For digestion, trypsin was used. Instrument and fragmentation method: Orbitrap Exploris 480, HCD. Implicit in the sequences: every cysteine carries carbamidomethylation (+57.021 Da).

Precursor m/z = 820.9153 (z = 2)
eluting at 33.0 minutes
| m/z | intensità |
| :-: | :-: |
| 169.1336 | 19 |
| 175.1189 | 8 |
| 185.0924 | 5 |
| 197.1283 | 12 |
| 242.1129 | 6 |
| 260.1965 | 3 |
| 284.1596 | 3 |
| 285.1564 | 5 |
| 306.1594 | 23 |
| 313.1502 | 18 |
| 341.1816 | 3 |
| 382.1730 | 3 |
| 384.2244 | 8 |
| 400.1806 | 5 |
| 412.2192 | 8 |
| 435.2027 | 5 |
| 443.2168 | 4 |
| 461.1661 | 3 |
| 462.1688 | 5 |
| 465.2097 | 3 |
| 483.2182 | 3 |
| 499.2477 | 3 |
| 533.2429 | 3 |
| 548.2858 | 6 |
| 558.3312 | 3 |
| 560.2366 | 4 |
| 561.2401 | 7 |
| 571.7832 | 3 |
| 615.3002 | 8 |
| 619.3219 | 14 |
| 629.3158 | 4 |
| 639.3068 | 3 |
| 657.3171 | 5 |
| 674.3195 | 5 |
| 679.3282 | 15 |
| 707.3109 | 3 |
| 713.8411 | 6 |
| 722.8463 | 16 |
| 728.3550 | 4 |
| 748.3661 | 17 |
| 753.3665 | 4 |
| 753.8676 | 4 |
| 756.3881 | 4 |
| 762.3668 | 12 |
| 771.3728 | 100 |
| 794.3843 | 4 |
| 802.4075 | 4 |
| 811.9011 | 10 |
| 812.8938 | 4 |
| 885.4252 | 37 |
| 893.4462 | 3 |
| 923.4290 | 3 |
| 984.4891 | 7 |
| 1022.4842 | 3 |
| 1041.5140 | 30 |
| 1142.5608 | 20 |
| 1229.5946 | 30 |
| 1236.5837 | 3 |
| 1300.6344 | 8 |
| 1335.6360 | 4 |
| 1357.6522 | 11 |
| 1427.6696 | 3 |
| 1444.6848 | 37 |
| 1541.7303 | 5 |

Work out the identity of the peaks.
- a2, 169.1336
- y1, 175.1189
- int PS, 185.0924
- b2, 197.1283
- int PSG, 242.1129
- b3, 284.1596
- y2, 306.1594
- int PSGA, 313.1502
- b4, 341.1816
- a5, 384.2244
- int PSGAS, 400.1806
- b5, 412.2192
- y3, 435.2027
- int EALE, 443.2168
- b6, 499.2477
- y4, 548.2858
- y10++, 571.7832
- y11++, 615.3002
- y5, 619.3219
- b8-H2O, 639.3068
- b8, 657.3171
- y13++, 679.3282
- y14-H2O++, 713.8411
- y14++, 722.8463
- y6, 748.3661
- b9, 756.3881
- y15-H2O++, 762.3668
- y15++, 771.3728
- precursor-H2O++, 811.9011
- y7, 885.4252
- b10, 893.4462
- y8, 984.4891
- b11, 1022.4842
- y9, 1041.5140
- y10, 1142.5608
- y11, 1229.5946
- y12, 1300.6344
- y13, 1357.6522
- y14-NH3, 1427.6696
- y14, 1444.6848
- y15, 1541.7303

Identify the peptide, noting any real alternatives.
VPSGASTGVHEALEMR
Certainty: fairly confident, 90%